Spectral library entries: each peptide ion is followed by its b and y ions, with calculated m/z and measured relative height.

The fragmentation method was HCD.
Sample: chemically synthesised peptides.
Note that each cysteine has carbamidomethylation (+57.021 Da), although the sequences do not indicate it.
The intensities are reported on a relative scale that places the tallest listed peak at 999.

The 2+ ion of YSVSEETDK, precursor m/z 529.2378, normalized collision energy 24
Masse 147.113, Int. 72 y1
Masse 251.103, Int. 792 b2
Masse 262.140, Int. 27 y2
Masse 350.171, Int. 72 b3
Masse 363.187, Int. 46 y3
Masse 404.190, Int. 182 y7++
Masse 437.203, Int. 63 b4
Masse 447.706, Int. 18 y8++
Masse 492.230, Int. 117 y4
Masse 621.273, Int. 195 y5
Masse 708.305, Int. 880 y6
Masse 807.373, Int. 999 y7
Masse 894.405, Int. 476 y8

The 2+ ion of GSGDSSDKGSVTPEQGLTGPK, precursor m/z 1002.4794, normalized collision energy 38
Masse 145.061, Int. 192 b2
Masse 147.113, Int. 176 y1
Masse 244.166, Int. 660 y2
Masse 301.187, Int. 802 y3
Masse 317.109, Int. 156 b4
Masse 402.235, Int. 999 y4
Masse 491.173, Int. 131 b6
Masse 515.319, Int. 186 y5
Masse 572.340, Int. 417 y6
Masse 606.200, Int. 124 b7
Masse 700.399, Int. 233 y7
Masse 734.295, Int. 154 b8
Masse 791.317, Int. 154 b9
Masse 926.494, Int. 949 y9
Masse 1027.542, Int. 334 y10
Masse 1078.465, Int. 139 b12
Masse 1270.664, Int. 304 y13

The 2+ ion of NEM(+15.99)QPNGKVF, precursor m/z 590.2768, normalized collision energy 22
Masse 166.086, Int. 257 y1
Masse 244.093, Int. 190 b2
Masse 265.155, Int. 314 y2
Masse 391.128, Int. 175 b3
Masse 393.250, Int. 37 y3
Masse 450.271, Int. 89 y4
Masse 458.203, Int. 234 b8++
Masse 468.734, Int. 133 y8++
Masse 507.737, Int. 999 b9++
Masse 519.187, Int. 382 b4
Masse 533.255, Int. 74 y9++
Masse 616.240, Int. 15 b5
Masse 661.367, Int. 662 y6
Masse 730.282, Int. 81 b6
Masse 787.304, Int. 61 b7
Masse 789.425, Int. 117 y7
Masse 915.399, Int. 324 b8
Masse 936.461, Int. 244 y8
Masse 1014.467, Int. 157 b9

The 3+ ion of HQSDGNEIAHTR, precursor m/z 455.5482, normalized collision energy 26
Masse 175.119, Int. 95 y1
Masse 207.116, Int. 103 y3++
Masse 242.635, Int. 101 y4++
Masse 266.125, Int. 204 b2
Masse 276.167, Int. 127 y2
Masse 299.177, Int. 56 y5++
Masse 320.128, Int. 21 b6++
Masse 353.157, Int. 31 b3
Masse 363.698, Int. 18 y6++
Masse 384.649, Int. 68 b7++
Masse 413.226, Int. 336 y3
Masse 449.230, Int. 250 y8++
Masse 468.184, Int. 62 b4
Masse 484.263, Int. 999 y4
Masse 506.744, Int. 80 y9++
Masse 525.205, Int. 99 b5
Masse 550.260, Int. 242 y10++
Masse 597.347, Int. 291 y5
Masse 614.289, Int. 30 y11++
Masse 639.248, Int. 271 b6
Masse 726.389, Int. 57 y6
Masse 768.291, Int. 530 b7
Masse 881.375, Int. 54 b8
Masse 952.412, Int. 22 b9
Masse 1012.481, Int. 23 y9

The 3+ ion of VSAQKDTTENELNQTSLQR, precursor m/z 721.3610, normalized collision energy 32
Masse 175.119, Int. 263 y1
Masse 187.108, Int. 315 b2
Masse 258.145, Int. 41 b3
Masse 303.178, Int. 206 y2
Masse 386.203, Int. 75 b4
Masse 416.262, Int. 132 y3
Masse 503.294, Int. 442 y4
Masse 537.757, Int. 115 b10++
Masse 602.278, Int. 273 b11++
Masse 604.341, Int. 608 y5
Masse 629.325, Int. 61 b6
Masse 730.373, Int. 54 b7
Masse 732.400, Int. 426 y6
Masse 830.395, Int. 137 b15++
Masse 846.443, Int. 999 y7
Masse 959.527, Int. 319 y8
Masse 1074.506, Int. 80 b10
Masse 1088.569, Int. 80 y9
Masse 1203.549, Int. 196 b11

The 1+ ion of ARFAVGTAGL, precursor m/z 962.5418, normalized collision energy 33
Masse 228.146, Int. 999 b2
Masse 260.160, Int. 479 y3
Masse 361.208, Int. 291 y4
Masse 375.214, Int. 633 b3
Masse 418.230, Int. 234 y5
Masse 446.251, Int. 507 b4
Masse 545.319, Int. 612 b5
Masse 602.341, Int. 470 b6
Masse 735.404, Int. 282 y8
Masse 774.426, Int. 402 b8
Masse 831.447, Int. 724 b9

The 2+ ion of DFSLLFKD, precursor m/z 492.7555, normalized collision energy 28
Masse 134.045, Int. 91 y1
Masse 261.650, Int. 7 y4++
Masse 262.140, Int. 930 y2
Masse 263.103, Int. 628 b2
Masse 318.192, Int. 9 y5++
Masse 350.135, Int. 301 b3
Masse 409.208, Int. 739 y3
Masse 426.237, Int. 25 b7++
Masse 463.219, Int. 64 b4
Masse 522.292, Int. 517 y4
Masse 576.303, Int. 37 b5
Masse 635.376, Int. 282 y5
Masse 722.408, Int. 999 y6
Masse 869.477, Int. 10 y7

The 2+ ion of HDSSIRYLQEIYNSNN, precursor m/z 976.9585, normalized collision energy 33
Masse 253.093, Int. 369 b2
Masse 550.778, Int. 162 b9++
Masse 615.299, Int. 999 b10++
Masse 671.841, Int. 399 b11++
Masse 696.342, Int. 81 b6
Masse 753.373, Int. 90 b12++
Masse 810.394, Int. 171 b13++
Masse 853.910, Int. 101 b14++
Masse 972.490, Int. 108 b8
Masse 1100.548, Int. 169 b9
Masse 1229.591, Int. 530 b10
Masse 1342.675, Int. 230 b11
Masse 1505.738, Int. 84 b12

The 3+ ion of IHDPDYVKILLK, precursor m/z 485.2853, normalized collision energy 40
Masse 147.113, Int. 894 y1
Masse 187.144, Int. 51 y3++
Masse 251.150, Int. 999 b2
Masse 260.197, Int. 522 y2
Masse 307.734, Int. 49 y5++
Masse 357.268, Int. 21 y6++
Masse 366.177, Int. 663 b3
Masse 373.281, Int. 340 y3
Masse 438.799, Int. 61 y7++
Masse 484.745, Int. 204 b8++
Masse 486.365, Int. 349 y4
Masse 541.287, Int. 120 b9++
Masse 544.839, Int. 175 y9++
Masse 578.257, Int. 216 b5
Masse 602.353, Int. 52 y10++
Masse 614.460, Int. 367 y5
Masse 713.528, Int. 129 y6
Masse 741.320, Int. 174 b6
Masse 840.389, Int. 198 b7
Masse 876.592, Int. 70 y7
Masse 968.484, Int. 31 b8
Masse 991.619, Int. 53 y8
Masse 1081.568, Int. 21 b9
Masse 1088.671, Int. 46 y9

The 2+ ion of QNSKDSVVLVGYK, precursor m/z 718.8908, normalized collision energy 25
Masse 147.113, Int. 502 y1
Masse 243.109, Int. 314 b2
Masse 310.176, Int. 202 y2
Masse 330.141, Int. 147 b3
Masse 367.198, Int. 999 y3
Masse 458.236, Int. 95 b4
Masse 466.266, Int. 414 y4
Masse 486.261, Int. 105 b9++
Masse 554.324, Int. 54 y10++
Masse 564.306, Int. 114 b11++
Masse 573.263, Int. 53 b5
Masse 579.350, Int. 332 y5
Masse 597.840, Int. 241 y11++
Masse 654.862, Int. 295 y12++
Masse 678.419, Int. 308 y6
Masse 759.363, Int. 66 b7
Masse 777.487, Int. 113 y7
Masse 858.432, Int. 83 b8
Masse 864.519, Int. 356 y8
Masse 971.516, Int. 110 b9
Masse 979.546, Int. 693 y9
Masse 1070.584, Int. 135 b10
Masse 1107.641, Int. 198 y10
Masse 1127.605, Int. 109 b11
Masse 1290.669, Int. 48 b12

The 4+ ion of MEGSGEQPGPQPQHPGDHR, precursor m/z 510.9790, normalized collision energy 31
Masse 175.119, Int. 191 y1
Masse 261.090, Int. 158 b2
Masse 291.143, Int. 187 y5++
Masse 312.178, Int. 999 y2
Masse 318.112, Int. 97 b3
Masse 359.673, Int. 42 y6++
Masse 390.192, Int. 157 y10+++
Masse 405.144, Int. 77 b4
Masse 409.199, Int. 128 y11+++
Masse 441.550, Int. 294 y12+++
Masse 462.165, Int. 164 b5
Masse 472.228, Int. 565 y8++
Masse 484.226, Int. 68 y4
Masse 484.236, Int. 68 y13+++
Masse 527.250, Int. 47 y14+++
Masse 581.279, Int. 490 y5
Masse 584.784, Int. 381 y10++
Masse 591.208, Int. 184 b6
Masse 613.295, Int. 310 y11++
Masse 661.821, Int. 874 y12++
Masse 718.338, Int. 155 y6
Masse 846.397, Int. 46 y7
Masse 943.449, Int. 453 y8